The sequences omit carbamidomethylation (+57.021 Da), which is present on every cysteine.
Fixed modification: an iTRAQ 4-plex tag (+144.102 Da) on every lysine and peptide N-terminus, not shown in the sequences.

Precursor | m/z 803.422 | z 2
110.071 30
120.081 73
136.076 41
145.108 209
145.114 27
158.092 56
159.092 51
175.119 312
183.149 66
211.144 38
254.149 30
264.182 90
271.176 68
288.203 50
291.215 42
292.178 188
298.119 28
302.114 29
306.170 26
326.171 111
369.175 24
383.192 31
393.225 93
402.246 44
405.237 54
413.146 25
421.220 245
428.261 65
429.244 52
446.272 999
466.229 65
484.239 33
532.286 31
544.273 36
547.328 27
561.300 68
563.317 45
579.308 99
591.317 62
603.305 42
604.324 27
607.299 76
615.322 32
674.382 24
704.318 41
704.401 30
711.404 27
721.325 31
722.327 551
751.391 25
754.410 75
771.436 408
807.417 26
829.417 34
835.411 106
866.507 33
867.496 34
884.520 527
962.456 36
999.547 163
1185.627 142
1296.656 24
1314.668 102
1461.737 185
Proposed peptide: FEWDLPLDGTLR
Reliability: 99%
Modifications: only the fixed ones | Formula: C72[13C]3H112N17[15N]O21 | Calculated mass: 1604.8320 Da | Backbone bonds with an ion: 10 of 11 | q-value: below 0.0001 | Species: Mus musculus | Stretches of unproven order: G9-T10
Ion assignments:
120.081,imm F
145.108,tag ion
158.092,y1-NH3
159.092,imm W
175.119,y1
183.149,int(LP-CO)
211.144,int(LP)
264.182,a1
271.176,y2-NH3
288.203,y2
292.178,b1
302.114,int(WD)
326.171,int(DLP)
383.192,int(PLDG)
393.225,a2
421.220,b2
428.261,y4-H2O
429.244,y4-NH3
446.272,y4
484.239,int(PLDGT)
544.273,y5-NH3
561.300,y5
579.308,a3
607.299,b3
674.382,y6
704.318,b4-H2O
722.327,b4
754.410,y7-NH3
771.436,y7
807.417,a5
835.411,b5
866.507,y8-H2O
867.496,y8-NH3
884.520,y8
999.547,y9
1185.627,y10
1296.656,y11-H2O
1314.668,y11

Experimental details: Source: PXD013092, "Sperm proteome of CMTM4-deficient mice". The sample comes from Mus musculus. The sample: material: sperm; itraq mix: Cmtm4 knockout and wild type. The peptides result from digestion with trypsin. Instrument = Q Exactive.